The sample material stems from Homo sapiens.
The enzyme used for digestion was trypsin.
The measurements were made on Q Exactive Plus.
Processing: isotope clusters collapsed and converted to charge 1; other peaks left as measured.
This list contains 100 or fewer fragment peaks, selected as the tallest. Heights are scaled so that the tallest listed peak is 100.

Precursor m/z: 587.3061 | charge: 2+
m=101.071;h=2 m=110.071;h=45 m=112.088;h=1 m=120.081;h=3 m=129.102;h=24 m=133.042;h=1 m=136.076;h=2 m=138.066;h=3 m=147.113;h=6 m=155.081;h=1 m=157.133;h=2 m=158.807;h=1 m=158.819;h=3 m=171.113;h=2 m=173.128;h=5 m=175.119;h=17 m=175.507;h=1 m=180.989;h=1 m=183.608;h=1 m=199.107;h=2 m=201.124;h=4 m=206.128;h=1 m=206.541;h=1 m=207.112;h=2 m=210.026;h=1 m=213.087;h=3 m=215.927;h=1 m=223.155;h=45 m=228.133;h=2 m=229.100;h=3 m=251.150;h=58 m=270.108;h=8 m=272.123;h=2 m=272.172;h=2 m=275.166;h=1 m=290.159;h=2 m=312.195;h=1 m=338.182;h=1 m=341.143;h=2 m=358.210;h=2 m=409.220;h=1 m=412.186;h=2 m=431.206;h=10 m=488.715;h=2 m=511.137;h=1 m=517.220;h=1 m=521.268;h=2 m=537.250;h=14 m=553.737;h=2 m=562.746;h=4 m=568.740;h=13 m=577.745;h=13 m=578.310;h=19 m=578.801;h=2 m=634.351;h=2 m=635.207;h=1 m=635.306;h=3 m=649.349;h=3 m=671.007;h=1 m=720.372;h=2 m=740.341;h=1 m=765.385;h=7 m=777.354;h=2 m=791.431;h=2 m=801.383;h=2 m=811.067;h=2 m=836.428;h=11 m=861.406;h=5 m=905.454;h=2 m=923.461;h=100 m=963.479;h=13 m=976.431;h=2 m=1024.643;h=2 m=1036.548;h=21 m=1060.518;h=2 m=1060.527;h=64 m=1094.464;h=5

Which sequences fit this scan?
- HLSAMLSSTAR | very high

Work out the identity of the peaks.
y(9) 923.461
b(2) 251.150
imm. H 110.071
a(2) 223.155
y(10) 1036.548
y(1) 175.119
y(8) 836.428
y(7) 765.385
internal-LS-CO 173.128
internal-LS 201.124
y(9)-H2O 905.454
y(6) 634.351
y(5) 521.268
b(4) 409.220
b(3) 338.182
imm. R-NH3 112.088

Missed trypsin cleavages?
None present.

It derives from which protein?
Oxysterol-binding protein-related protein 5 (OSBPL5, Q9H0X9), residues 835 to 845.

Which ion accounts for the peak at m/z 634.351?
At m/z 634.351: y(6), corresponding to the last 6 residues (LSSTAR), charge 1+.